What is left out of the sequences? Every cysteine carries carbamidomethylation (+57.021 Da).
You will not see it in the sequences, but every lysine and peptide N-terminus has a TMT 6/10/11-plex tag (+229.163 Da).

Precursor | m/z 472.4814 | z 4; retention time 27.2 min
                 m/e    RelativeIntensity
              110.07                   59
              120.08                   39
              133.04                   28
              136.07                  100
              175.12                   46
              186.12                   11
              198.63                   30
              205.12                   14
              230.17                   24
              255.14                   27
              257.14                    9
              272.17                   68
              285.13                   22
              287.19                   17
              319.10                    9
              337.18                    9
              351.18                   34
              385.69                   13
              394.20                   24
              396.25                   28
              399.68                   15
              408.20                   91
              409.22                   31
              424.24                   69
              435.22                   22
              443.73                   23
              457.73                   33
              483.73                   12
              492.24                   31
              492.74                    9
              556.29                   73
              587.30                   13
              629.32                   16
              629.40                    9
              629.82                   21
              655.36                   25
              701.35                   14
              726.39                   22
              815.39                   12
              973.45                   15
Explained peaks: 110.07 (immonium H); 120.08 (immonium F); 133.04 (immonium C(cam)); 136.07 (immonium Y); 175.12 (y1); 205.12 (y3(2+)); 230.17 (tag ion); 255.14 (y2-NH3); 257.14 (int(FH-CO)); 272.17 (y2); 285.13 (int(FH)); 287.19 (b1); 319.10 (int(SCA)); 351.18 (b4(2+)); 396.25 (a2); 399.68 (b5-NH3(2+)); 408.20 (b5(2+)); 409.22 (y3); 424.24 (b2); 457.73 (b6(2+)); 492.24 (b7-H2O(2+)); 492.74 (b7-NH3(2+)); 556.29 (y4); 587.30 (b3); 655.36 (y5); 701.35 (b4); 726.39 (y6); 815.39 (b5); 973.45 (y8)
Suggested sequence: GHYNNVSCAVFHPR
Confidence: 0.99
Runners-up: none
Modifications: only the fixed ones; Formula: C80[13C]4H124N25[15N]O22S; Calculated monoisotopic mass: 1885.9209 Da; Share of listed intensity explained: 84%; From protein: Coatomer subunit alpha (Copa, Q8CIE6); Protein positions: 247-260; Residues the ladder does not order: S7-C8

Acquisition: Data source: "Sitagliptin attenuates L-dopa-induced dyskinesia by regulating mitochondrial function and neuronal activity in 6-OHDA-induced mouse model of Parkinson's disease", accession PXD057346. The sample under study is from Mus musculus. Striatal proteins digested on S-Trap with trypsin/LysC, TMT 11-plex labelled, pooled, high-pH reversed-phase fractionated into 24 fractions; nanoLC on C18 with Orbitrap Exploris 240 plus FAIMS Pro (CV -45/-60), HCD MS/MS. Experimental condition: run type: fraction series; material: striatum; mixed conditions: vehicle + L-dopa and sitagliptin + L-dopa; fraction: fraction 01. enzyme=trypsin. Mass spectrometer: Orbitrap Exploris 240. Fragmentation method: HCD.